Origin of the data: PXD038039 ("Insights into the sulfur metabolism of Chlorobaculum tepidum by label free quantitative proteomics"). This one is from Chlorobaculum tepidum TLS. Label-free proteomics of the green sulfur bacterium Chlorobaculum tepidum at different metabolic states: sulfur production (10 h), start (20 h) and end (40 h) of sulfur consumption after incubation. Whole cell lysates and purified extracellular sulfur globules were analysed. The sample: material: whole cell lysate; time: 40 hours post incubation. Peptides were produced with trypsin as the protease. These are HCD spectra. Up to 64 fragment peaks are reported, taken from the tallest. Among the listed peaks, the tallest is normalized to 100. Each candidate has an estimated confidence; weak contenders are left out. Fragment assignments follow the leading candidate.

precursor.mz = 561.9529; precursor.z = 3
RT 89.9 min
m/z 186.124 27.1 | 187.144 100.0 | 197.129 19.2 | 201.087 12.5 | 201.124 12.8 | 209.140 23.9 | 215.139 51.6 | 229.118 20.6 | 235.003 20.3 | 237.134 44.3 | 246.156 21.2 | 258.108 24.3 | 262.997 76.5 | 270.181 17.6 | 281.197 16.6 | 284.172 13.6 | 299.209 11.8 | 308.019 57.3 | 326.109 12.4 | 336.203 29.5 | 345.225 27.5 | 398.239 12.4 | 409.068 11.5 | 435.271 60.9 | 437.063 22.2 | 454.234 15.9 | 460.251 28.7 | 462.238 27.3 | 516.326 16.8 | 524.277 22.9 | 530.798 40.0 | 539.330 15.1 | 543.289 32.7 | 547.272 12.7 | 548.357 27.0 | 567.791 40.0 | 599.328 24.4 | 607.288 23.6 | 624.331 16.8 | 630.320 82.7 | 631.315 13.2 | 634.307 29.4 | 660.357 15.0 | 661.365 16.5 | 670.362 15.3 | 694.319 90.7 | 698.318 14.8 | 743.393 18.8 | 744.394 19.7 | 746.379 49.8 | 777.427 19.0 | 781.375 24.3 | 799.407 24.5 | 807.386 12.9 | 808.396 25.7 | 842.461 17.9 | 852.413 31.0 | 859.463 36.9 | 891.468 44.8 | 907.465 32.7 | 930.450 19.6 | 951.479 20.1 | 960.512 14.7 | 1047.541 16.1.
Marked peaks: 209.14 (a2), 237.13 (b2), 246.16 (y2), 336.20 (b3), 345.23 (y3), 435.27 (b4), 460.25 (y4), 543.29 (y5-CH4SO), 548.36 (b5), 607.29 (y5), 630.32 (y6-CH4SO), 694.32 (y6), 777.43 (b8), 891.47 (b9)
Candidate: HVVVIGDGNVSM(ox)DVAR, 0.99
PTMs: oxidation on M12 | Chemical formula: C70H118N22O24S | Calculated monoisotopic mass: 1682.8410 Da | Precursor mass error: -2.5 ppm | Backbone bonds with an ion: 11 of 15 | Species: Chlorobaculum tepidum | Order taken from the database: H1-V2, G6-G8, A15-R16
Likely interfering peptide: GIVAFSAEEAK (2+, m/z 561.30): 270.18 (b3), 547.27 (y5), 634.31 (y6), 781.38 (y7), 852.41 (y8), 951.48 (y9)